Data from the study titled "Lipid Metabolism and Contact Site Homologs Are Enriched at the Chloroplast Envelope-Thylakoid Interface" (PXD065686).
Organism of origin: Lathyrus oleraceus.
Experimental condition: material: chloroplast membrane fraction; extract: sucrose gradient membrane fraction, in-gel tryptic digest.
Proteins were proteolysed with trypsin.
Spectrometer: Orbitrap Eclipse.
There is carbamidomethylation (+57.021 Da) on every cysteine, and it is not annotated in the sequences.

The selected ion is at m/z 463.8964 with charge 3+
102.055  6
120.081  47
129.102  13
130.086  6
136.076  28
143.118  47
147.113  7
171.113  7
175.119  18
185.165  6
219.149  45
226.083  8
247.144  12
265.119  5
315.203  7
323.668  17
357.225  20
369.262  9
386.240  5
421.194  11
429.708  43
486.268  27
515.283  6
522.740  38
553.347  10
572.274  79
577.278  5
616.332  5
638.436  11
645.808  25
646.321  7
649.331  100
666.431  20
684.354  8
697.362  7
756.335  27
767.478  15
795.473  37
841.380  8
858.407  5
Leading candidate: VFVGEPDEEGRR
Certainty: 0.99
Modifications: none
Molecular formula: C59H92N18O21
Calculated monoisotopic mass: 1388.6684 Da
Precursor error: -0.8 ppm
Explained intensity: 45%
Marked peaks:
ion	m/z
y10^2	572.274
imm(F)	120.081
a2	219.149
y7^2	429.708
y9^2	522.740
y11^2	645.808
y1	175.119
y5^2	323.668
b2	247.144
y7-NH3^2	421.194
y7-NH3	841.380
y5	646.321
imm(E)	102.055
y7	858.407